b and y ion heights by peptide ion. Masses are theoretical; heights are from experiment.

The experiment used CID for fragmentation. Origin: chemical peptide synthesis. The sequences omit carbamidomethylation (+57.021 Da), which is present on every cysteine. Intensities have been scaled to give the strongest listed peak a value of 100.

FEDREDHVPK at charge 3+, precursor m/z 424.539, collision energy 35
• 147.113 → 4 y(1)
• 172.121 → 1 y(3)(2+)
• 240.650 → 13 y(4)(2+)
• 244.166 → 32 y(2)
• 274.627 → 1 b(4)(2+)
• 277.118 → 17 b(2)
• 298.164 → 17 y(5)(2+)
• 339.148 → 1 b(5)(2+)
• 343.234 → 10 y(3)
• 392.145 → 8 b(3)
• 396.662 → 7 b(6)(2+)
• 440.735 → 13 y(7)(2+)
• 465.191 → 49 b(7)(2+)
• 480.293 → 8 y(4)
• 498.249 → 100 y(8)(2+)
• 514.725 → 46 b(8)(2+)
• 548.246 → 1 b(4)
• 562.770 → 72 y(9)(2+)
• 563.252 → 72 b(9)(2+)
• 595.320 → 1 y(5)
• 677.289 → 9 b(5)
• 724.362 → 1 y(6)
• 792.316 → 8 b(6)
• 880.464 → 1 y(7)
• 929.375 → 6 b(7)
• 1028.443 → 1 b(8)

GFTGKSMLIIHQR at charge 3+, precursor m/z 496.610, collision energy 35
• 152.092 → 1 y(2)(2+)
• 175.119 → 9 y(1)
• 205.097 → 6 b(2)
• 220.622 → 19 y(3)(2+)
• 246.134 → 3 b(5)(2+)
• 277.164 → 23 y(4)(2+)
• 303.178 → 27 y(2)
• 306.145 → 6 b(3)
• 333.706 → 16 y(5)(2+)
• 355.171 → 4 b(7)(2+)
• 363.166 → 4 b(4)
• 390.248 → 7 y(6)(2+)
• 411.713 → 10 b(8)(2+)
• 440.236 → 100 y(3)
• 455.768 → 5 y(7)(2+)
• 468.255 → 49 b(9)(2+)
• 491.261 → 57 b(5)
• 553.320 → 82 y(4)
• 563.332 → 11 y(9)(2+)
• 578.293 → 3 b(6)
• 591.842 → 38 y(10)(2+)
• 593.326 → 16 b(11)(2+)
• 642.366 → 87 y(11)(2+)
• 657.355 → 7 b(12)(2+)
• 666.405 → 29 y(5)
• 709.334 → 15 b(7)
• 779.489 → 7 y(6)
• 822.418 → 42 b(8)
• 910.529 → 1 y(7)
• 935.502 → 29 b(9)
• 997.561 → 2 y(8)
• 1048.586 → 4 b(10)
• 1182.678 → 1 y(10)

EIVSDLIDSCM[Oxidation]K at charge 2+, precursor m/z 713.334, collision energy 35
• 243.134 → 6 b(2)
• 294.148 → 7 y(2)
• 342.202 → 6 b(3)
• 385.165 → 5 y(6)(2+)
• 429.234 → 4 b(4)
• 441.707 → 1 y(7)(2+)
• 454.179 → 10 y(3)
• 499.220 → 1 y(8)(2+)
• 541.211 → 28 y(4)
• 544.261 → 8 b(5)
• 592.270 → 21 y(10)(2+)
• 656.238 → 100 y(5)
• 657.345 → 41 b(6)
• 769.322 → 45 y(6)
• 770.429 → 35 b(7)
• 882.406 → 17 y(7)
• 885.456 → 10 b(8)
• 972.488 → 3 b(9)
• 997.433 → 13 y(8)
• 1084.465 → 33 y(9)
• 1132.519 → 1 b(10)
• 1183.533 → 14 y(10)
• 1279.554 → 5 b(11)
• 1296.617 → 1 y(11)